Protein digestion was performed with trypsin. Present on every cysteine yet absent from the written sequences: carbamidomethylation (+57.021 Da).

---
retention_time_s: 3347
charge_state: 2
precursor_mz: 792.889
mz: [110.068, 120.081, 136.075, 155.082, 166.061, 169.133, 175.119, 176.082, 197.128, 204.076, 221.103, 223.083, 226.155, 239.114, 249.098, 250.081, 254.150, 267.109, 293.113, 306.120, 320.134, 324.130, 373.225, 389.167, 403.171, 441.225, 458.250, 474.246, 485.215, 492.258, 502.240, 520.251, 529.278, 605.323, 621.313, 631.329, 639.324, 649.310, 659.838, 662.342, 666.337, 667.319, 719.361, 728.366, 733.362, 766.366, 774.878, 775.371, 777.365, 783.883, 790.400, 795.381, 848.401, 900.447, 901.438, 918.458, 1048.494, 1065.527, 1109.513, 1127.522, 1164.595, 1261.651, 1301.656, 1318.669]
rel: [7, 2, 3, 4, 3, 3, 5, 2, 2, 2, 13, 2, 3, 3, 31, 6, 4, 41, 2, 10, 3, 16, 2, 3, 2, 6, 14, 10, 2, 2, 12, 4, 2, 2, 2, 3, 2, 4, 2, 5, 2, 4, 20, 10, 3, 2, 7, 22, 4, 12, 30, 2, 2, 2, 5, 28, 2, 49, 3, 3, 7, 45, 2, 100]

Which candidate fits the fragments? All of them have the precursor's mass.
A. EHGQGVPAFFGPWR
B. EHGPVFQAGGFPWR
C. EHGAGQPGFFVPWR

Result: B, EHGPVFQAGGFPWR. Match counts for b and y ions: 11 for A, 20 for B and 10 for C.

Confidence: secure, 99%
Peaks accounted for:
imm(F) 120.081
int. GP 155.082
int. PV-CO 169.133
y1 175.119
int. PV 197.128
a2 239.114
b2-H2O 249.098
int. GPV 254.150
b2 267.109
b3-H2O 306.120
b3 324.130
b4-H2O 403.171
y3-NH3 441.225
y3 458.250
a5 492.258
b5-H2O 502.240
b5 520.251
y4 605.323
y11²⁺ 631.329
a6 639.324
b6-H2O 649.310
y12²⁺ 659.838
y5 662.342
b6 667.319
y6 719.361
y13²⁺ 728.366
b7-H2O 777.365
p-H2O²⁺ 783.883
y7 790.400
b7 795.381
b8-H2O 848.401
y8-NH3 901.438
y8 918.458
y9-NH3 1048.494
y9 1065.527
b11-H2O 1109.513
b11 1127.522
y10 1164.595
y11 1261.651
y12 1318.669